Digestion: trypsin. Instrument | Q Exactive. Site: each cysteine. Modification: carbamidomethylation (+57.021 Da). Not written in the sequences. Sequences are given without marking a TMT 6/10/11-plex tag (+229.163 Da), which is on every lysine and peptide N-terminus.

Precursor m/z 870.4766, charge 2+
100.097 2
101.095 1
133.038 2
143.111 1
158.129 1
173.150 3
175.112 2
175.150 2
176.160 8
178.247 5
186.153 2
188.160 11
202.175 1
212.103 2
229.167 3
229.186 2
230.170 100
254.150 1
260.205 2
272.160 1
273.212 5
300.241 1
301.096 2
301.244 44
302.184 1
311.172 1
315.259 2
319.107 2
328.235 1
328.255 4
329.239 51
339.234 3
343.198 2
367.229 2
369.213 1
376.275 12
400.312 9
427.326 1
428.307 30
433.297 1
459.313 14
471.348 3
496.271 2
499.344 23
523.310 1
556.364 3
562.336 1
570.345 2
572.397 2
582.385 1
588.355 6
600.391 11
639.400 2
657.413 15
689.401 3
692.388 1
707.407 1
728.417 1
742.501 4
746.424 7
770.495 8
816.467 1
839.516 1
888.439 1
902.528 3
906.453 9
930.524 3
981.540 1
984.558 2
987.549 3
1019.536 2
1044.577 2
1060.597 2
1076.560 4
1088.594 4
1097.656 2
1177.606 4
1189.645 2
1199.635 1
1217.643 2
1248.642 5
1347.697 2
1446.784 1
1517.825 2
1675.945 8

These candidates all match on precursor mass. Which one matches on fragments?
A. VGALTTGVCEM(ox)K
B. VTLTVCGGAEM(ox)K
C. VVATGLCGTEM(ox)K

C fits best. Count the b and y ions that match: 5 for A, 5 for B and 12 for C.

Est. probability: 0.99
Assignments: 230.17 = cleaved tag; 329.24 = b1; 301.24 = a1; 428.31 = b2; 499.34 = b3; 657.41 = b5; 459.31 = y2-CH4SO; 376.28 = y1; 600.39 = b4; 906.45 = y6-CH4SO; 400.31 = a2; 770.50 = b6; 746.42 = y5-CH4SO; 588.36 = y3-CH4SO; 1248.64 = y10-CH4SO; 1076.56 = y8-CH4SO; 742.50 = a6; 1177.61 = y9-CH4SO; 1088.59 = b9; 689.40 = y4-CH4SO; 930.52 = b7; 902.53 = a7; 987.55 = b8; 471.35 = a3; 639.40 = b5-H2O; 1060.60 = a9; 1019.54 = y7-CH4SO; 1217.64 = b10; 572.40 = a4; 301.10 = internal CGT-H2O; 343.20 = internal ATGL; 319.11 = internal CGT; 1189.65 = a10; 272.16 = internal VAT; 254.15 = internal VAT-H2O; 1199.64 = b10-H2O; 582.39 = b4-H2O; 523.31 = y2